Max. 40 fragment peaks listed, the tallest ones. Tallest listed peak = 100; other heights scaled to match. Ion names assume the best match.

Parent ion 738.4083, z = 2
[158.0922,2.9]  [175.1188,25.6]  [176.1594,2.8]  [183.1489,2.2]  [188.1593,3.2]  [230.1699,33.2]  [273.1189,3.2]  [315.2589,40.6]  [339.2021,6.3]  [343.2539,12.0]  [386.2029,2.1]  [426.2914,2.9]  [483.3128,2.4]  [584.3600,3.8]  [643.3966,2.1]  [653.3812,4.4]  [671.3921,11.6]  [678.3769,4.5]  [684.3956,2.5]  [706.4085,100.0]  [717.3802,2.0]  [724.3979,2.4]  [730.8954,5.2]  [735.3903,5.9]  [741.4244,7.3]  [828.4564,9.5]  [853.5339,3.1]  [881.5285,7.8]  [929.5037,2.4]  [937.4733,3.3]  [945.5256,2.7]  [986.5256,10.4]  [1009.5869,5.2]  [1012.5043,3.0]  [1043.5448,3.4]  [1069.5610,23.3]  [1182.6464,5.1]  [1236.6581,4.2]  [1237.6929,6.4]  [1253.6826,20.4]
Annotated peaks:
m/z 175.1188: y1 +R
m/z 741.4244: y6
m/z 828.4564: y7 +S
m/z 929.5037: y8 +T
m/z 986.5256: y9 +G
m/z 343.2539: b1 +[TMT6plex]-I
m/z 735.3903: b5
m/z 945.5256: b7 +PL
m/z 158.0922: y1-NH3
m/z 273.1189: y2-NH3
m/z 386.2029: y3-NH3
m/z 724.3979: y6-NH3
m/z 1069.5610: y10-CH4SO
m/z 426.2914: b2-CH4SO
m/z 483.3128: b3-CH4SO
m/z 584.3600: b4-CH4SO
m/z 671.3921: b5-CH4SO
m/z 717.3802: b5-H2O
m/z 881.5285: b7-CH4SO
m/z 1009.5869: b8-CH4SO
m/z 1237.6929: b10-CH4SO
m/z 315.2589: a1
m/z 706.4085: parent-CH4SO++
m/z 339.2021: internal-PLQ
m/z 230.1699: tag ion
Ranking:
  [TMT6plex]-IM[Oxidation]GTSPLQIDR (prob. 0.99)
Modified residues: a TMT 6/10/11-plex tag on the N-terminus and oxidation on M2
Molecular formula: C60[13C]4H111N16[15N]O20S
Explained intensity: 83%
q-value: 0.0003
Taxon: Mus musculus
Order not shown by the fragments: P6-L7, Q8-D10

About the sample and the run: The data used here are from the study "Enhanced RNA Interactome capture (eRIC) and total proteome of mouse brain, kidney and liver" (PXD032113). Biological source: Mus musculus. Ex vivo enhanced RNA interactome capture (eRIC) was used to define the RNA-bound proteomes of mouse brain, kidney and liver, comparing UV-crosslinked organ cryosections with non-crosslinked controls and with the total proteome input. Recorded for this sample: strain: C57BL/6J; genotype: wild type. Proteins were digested with trypsin. Acquisition was done on Orbitrap Fusion Lumos.